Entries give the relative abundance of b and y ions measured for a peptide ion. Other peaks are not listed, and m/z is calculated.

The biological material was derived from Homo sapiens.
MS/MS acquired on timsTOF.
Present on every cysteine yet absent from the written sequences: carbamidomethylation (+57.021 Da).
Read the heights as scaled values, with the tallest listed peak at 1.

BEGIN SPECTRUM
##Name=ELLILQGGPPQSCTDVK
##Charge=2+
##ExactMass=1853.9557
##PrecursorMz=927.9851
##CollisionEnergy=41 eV
1) 356.218: 1.000 [b3]
2) 361.208: 0.625 [y3]
3) 469.302: 0.523 [b4]
4) 582.386: 0.614 [b5]
5) 622.286: 0.761 [y5]
6) 709.319: 0.693 [y6]
7) 710.445: 0.341 [b6]
8) 767.466: 0.466 [b7]
9) 824.488: 0.739 [b8]
10) 837.377: 0.568 [y7]
11) 1031.483: 0.261 [y9]
12) 1088.504: 0.580 [y10]
13) 1145.526: 0.409 [y11]
14) 1146.652: 0.534 [b11]
15) 1273.584: 0.659 [y12]
16) 1386.668: 0.932 [y13]
END SPECTRUM

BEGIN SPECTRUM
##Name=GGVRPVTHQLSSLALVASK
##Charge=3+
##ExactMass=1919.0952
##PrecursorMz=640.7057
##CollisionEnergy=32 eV
1) 234.145: 0.333 [y2]
2) 305.182: 0.282 [y3]
3) 370.220: 0.405 [b4]
4) 402.727: 0.713 [b8++]
5) 404.250: 0.631 [y4]
6) 466.757: 0.641 [b9++]
7) 467.272: 0.472 [b5]
8) 517.334: 0.497 [y5]
9) 523.299: 0.415 [b10++]
10) 558.835: 0.472 [y11++]
11) 566.341: 0.190 [b6]
12) 566.815: 0.405 [b11++]
13) 588.372: 0.364 [y6]
14) 610.331: 0.533 [b12++]
15) 627.364: 0.405 [y12++]
16) 666.873: 0.302 [b13++]
17) 667.389: 0.841 [b7]
18) 677.888: 0.467 [y13++]
19) 701.456: 0.374 [y7]
20) 702.391: 0.543 [b14++]
21) 758.933: 0.518 [b15++]
22) 775.949: 0.333 [y15++]
23) 788.488: 0.297 [y8]
24) 804.448: 1.000 [b8]
25) 808.468: 0.723 [b16++]
26) 875.520: 0.446 [y9]
27) 887.502: 0.697 [b18++]
28) 932.506: 0.467 [b9]
29) 988.604: 0.297 [y10]
30) 1116.662: 0.400 [y11]
END SPECTRUM

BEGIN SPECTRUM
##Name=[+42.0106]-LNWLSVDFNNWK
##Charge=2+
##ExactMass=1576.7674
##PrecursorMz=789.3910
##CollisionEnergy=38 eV
1) 270.145: 0.669 [b2]
2) 333.192: 0.366 [y2]
3) 447.235: 0.235 [y3]
4) 456.224: 0.967 [b3]
5) 561.278: 0.253 [y4]
6) 569.308: 0.643 [b4]
7) 656.340: 0.286 [b5]
8) 708.346: 0.534 [y5]
9) 755.409: 0.082 [b6]
10) 823.373: 0.681 [y6]
11) 870.436: 0.106 [b7]
12) 922.442: 0.466 [y7]
13) 1009.474: 1.000 [y8]
14) 1122.558: 0.490 [y9]
15) 1245.590: 0.142 [b10]
16) 1308.637: 0.137 [y10]
17) 1422.680: 0.235 [y11]
END SPECTRUM

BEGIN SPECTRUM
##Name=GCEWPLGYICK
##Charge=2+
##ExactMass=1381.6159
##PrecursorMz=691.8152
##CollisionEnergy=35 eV
1) 218.059: 0.107 [b2]
2) 307.143: 0.164 [y2]
3) 347.102: 0.137 [b3]
4) 420.228: 0.149 [y3]
5) 533.181: 0.060 [b4]
6) 583.291: 0.156 [y4]
7) 630.234: 0.060 [b5]
8) 640.312: 0.258 [y5]
9) 753.396: 0.095 [y6]
10) 800.340: 0.128 [b7]
11) 850.449: 1.000 [y7]
12) 963.403: 0.144 [b8]
13) 1036.528: 0.091 [y8]
14) 1076.487: 0.074 [b9]
15) 1165.571: 0.049 [y9]
END SPECTRUM

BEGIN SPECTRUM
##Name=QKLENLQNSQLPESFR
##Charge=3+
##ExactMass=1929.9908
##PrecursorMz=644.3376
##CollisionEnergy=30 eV
1) 318.161: 0.396 [y5++]
2) 370.245: 0.195 [b3]
3) 374.703: 0.282 [y6++]
4) 409.219: 0.288 [y3]
5) 427.740: 0.272 [b7++]
6) 482.248: 0.282 [y8++]
7) 484.762: 0.306 [b8++]
8) 499.287: 0.172 [b4]
9) 528.278: 0.303 [b9++]
10) 538.262: 0.293 [y4]
11) 539.270: 0.108 [y9++]
12) 592.307: 0.504 [b10++]
13) 635.315: 1.000 [y5]
14) 648.849: 0.383 [b11++]
15) 716.863: 0.303 [y12++]
16) 726.414: 0.237 [b6]
17) 748.399: 0.248 [y6]
18) 854.473: 0.092 [b7]
19) 876.457: 0.454 [y7]
20) 963.489: 0.208 [y8]
21) 968.516: 0.172 [b8]
22) 1055.548: 0.069 [b9]
23) 1077.532: 0.132 [y9]
24) 1183.607: 0.169 [b10]
25) 1296.691: 0.164 [b11]
END SPECTRUM

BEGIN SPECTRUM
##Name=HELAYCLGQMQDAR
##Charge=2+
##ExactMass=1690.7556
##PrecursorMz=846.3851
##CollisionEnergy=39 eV
1) 246.156: 0.896 [y2]
2) 267.109: 0.591 [b2]
3) 380.193: 0.931 [b3]
4) 451.230: 0.522 [b4]
5) 489.242: 0.748 [y4]
6) 614.293: 1.000 [b5]
7) 620.282: 0.583 [y5]
8) 748.341: 0.513 [y6]
9) 774.324: 0.800 [b6]
10) 805.362: 0.496 [y7]
11) 918.446: 0.296 [y8]
12) 944.429: 0.322 [b8]
13) 1078.477: 0.452 [y9]
14) 1241.540: 0.322 [y10]
15) 1425.661: 0.348 [y12]
16) 1446.614: 0.356 [b12]
END SPECTRUM

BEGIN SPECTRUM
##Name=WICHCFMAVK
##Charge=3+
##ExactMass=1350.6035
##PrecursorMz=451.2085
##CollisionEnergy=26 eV
1) 317.218: 0.297 [y3]
2) 379.149: 0.620 [b5++]
3) 446.712: 1.000 [y7++]
4) 448.259: 0.425 [y4]
5) 460.201: 0.290 [b3]
6) 518.203: 0.617 [b7++]
7) 526.727: 0.342 [y8++]
8) 583.269: 0.391 [y9++]
9) 595.327: 0.425 [y5]
10) 597.260: 0.195 [b4]
11) 755.358: 0.244 [y6]
12) 892.417: 0.214 [y7]
13) 904.359: 0.147 [b6]
14) 1035.400: 0.162 [b7]
15) 1052.447: 0.177 [y8]
END SPECTRUM

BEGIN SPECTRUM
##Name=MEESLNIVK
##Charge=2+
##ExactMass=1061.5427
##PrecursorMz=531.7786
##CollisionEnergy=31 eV
1) 246.181: 0.203 [y2]
2) 261.090: 0.198 [b2]
3) 359.265: 0.102 [y3]
4) 390.133: 0.140 [b3]
5) 473.308: 0.104 [y4]
6) 586.392: 0.107 [y5]
7) 673.424: 0.513 [y6]
8) 802.467: 1.000 [y7]
9) 817.376: 0.177 [b7]
10) 916.444: 0.065 [b8]
11) 931.509: 0.308 [y8]
END SPECTRUM

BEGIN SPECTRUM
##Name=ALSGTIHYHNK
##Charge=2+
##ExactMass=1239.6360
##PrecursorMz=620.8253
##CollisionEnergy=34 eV
1) 261.156: 1.000 [y2]
2) 272.160: 0.498 [b3]
3) 398.215: 0.872 [y3]
4) 430.230: 0.700 [b5]
5) 543.314: 0.310 [b6]
6) 561.278: 0.650 [y4]
7) 680.373: 0.350 [b7]
8) 698.337: 0.498 [y5]
9) 811.421: 0.167 [y6]
10) 843.436: 0.576 [b8]
11) 912.469: 0.271 [y7]
12) 969.490: 0.443 [y8]
13) 980.495: 0.246 [b9]
14) 1056.522: 0.428 [y9]
15) 1094.538: 0.424 [b10]
END SPECTRUM

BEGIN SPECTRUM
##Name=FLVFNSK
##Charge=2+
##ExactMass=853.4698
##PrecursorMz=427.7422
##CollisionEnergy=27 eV
1) 234.145: 0.108 [y2]
2) 261.160: 0.136 [b2]
3) 348.188: 0.304 [y3]
4) 360.228: 0.115 [b3]
5) 495.256: 0.664 [y4]
6) 507.297: 0.108 [b4]
7) 594.325: 1.000 [y5]
8) 707.409: 0.417 [y6]
9) 708.372: 0.059 [b6]
END SPECTRUM